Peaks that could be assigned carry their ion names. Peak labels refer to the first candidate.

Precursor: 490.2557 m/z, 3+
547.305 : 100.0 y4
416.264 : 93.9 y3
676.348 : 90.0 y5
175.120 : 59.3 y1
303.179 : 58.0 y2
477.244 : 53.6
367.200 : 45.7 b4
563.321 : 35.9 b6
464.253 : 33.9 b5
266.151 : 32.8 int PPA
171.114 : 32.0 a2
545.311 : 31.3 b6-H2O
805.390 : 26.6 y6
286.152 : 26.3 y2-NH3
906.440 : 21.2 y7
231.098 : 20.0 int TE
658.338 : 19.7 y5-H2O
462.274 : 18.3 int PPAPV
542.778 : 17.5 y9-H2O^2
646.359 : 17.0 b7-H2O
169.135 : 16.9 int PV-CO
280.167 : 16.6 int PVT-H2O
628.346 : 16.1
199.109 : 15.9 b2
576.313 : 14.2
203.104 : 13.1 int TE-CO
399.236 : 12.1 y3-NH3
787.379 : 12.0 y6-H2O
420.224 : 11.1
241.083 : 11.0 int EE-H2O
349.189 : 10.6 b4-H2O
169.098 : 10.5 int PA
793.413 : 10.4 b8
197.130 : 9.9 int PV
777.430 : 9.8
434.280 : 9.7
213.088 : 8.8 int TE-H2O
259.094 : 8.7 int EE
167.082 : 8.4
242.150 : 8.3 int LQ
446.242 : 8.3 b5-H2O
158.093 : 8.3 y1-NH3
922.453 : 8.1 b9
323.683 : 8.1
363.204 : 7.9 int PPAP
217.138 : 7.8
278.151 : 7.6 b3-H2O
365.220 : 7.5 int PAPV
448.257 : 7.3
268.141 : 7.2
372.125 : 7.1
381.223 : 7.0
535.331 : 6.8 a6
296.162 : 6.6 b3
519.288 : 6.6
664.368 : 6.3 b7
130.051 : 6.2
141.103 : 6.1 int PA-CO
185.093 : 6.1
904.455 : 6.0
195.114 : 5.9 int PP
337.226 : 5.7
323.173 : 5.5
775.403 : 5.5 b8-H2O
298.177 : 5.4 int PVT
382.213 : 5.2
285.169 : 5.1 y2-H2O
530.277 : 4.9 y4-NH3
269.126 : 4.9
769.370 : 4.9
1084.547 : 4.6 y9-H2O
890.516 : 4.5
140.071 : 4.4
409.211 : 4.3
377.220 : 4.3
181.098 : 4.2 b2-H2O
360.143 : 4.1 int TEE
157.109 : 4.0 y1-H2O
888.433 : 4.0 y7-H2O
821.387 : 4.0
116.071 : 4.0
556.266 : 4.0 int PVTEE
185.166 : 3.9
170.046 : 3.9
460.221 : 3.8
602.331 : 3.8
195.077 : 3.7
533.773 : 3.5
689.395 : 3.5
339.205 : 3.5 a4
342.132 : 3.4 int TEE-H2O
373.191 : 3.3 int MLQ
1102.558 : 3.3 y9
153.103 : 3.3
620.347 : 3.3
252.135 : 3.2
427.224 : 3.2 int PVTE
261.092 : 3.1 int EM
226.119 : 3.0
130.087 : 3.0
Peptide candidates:
1. TPPAPVTEEMLQR (prob. 95%)
2. PTPAPVTEEMLQR (prob. 5%)
Modified residues: none | Mass error: +4.2 ppm | Matched intensity: 79% | Backbone bonds with an ion: 11 of 12 | Source protein: Stabilizer of axonemal microtubules 5 (SAXO5, Q8NA69) | Location: 419-431 | Neutral mass: 1467.745 Da

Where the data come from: Source species: Homo sapiens. Proteolysis was carried out with trypsin. Fragmented using HCD.